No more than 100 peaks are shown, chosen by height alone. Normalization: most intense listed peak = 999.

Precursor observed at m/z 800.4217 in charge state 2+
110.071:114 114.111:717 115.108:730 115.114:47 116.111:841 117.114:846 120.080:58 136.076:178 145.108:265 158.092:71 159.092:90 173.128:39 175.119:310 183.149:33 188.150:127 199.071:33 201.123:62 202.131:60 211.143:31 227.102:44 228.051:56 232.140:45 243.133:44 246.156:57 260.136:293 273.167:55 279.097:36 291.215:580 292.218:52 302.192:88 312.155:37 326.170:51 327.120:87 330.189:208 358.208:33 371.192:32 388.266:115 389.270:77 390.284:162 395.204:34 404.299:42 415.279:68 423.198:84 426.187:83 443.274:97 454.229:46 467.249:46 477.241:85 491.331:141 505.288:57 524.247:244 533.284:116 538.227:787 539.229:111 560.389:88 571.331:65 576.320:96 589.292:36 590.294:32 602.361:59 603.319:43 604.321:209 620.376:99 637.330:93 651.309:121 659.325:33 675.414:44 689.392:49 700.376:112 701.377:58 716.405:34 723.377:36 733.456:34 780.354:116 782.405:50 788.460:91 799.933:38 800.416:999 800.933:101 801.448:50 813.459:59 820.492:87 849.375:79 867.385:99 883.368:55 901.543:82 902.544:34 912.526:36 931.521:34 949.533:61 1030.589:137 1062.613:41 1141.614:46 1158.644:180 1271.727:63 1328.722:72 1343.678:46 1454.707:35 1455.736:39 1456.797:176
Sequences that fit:
  [+144.1021]-DYDIESLETVK[+144.1021] | very high, 99%
Mods: an iTRAQ 4-plex tag on the N-terminus and an iTRAQ 4-plex tag on K11
Matched intensity: 59%
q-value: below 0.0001
Taxon: Mus musculus
Precursor neutral mass: 1598.829 Da
Residues the ladder does not order: none
Fragment matches: 114.111 is tag reporter, 115.108 is tag reporter, 115.114 is tag reporter, 116.111 is tag reporter, 117.114 is tag reporter, 136.076 is Y immonium, 145.108 is whole tag, 232.140 is a1, 260.136 is b1, 291.215 is y1, 292.218 is y1 M+1, 390.284 is y2, 395.204 is a2, 423.198 is b2, 491.331 is y3, 538.227 is b3, 539.229 is b3 M+1, 602.361 is y4-H2O, 620.376 is y4, 651.309 is b4, 733.456 is y5, 780.354 is b5, 800.416 is prec(2+), 820.492 is y6, 849.375 is b6-H2O, 867.385 is b6, 931.521 is y7-H2O, 949.533 is y7, 1062.613 is y8

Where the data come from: organism=Mus musculus. Conditions of this sample: material: sperm; itraq mix: Cmtm4 knockout and wild type. Peptides were produced with trypsin as the protease. Source instrument: Q Exactive.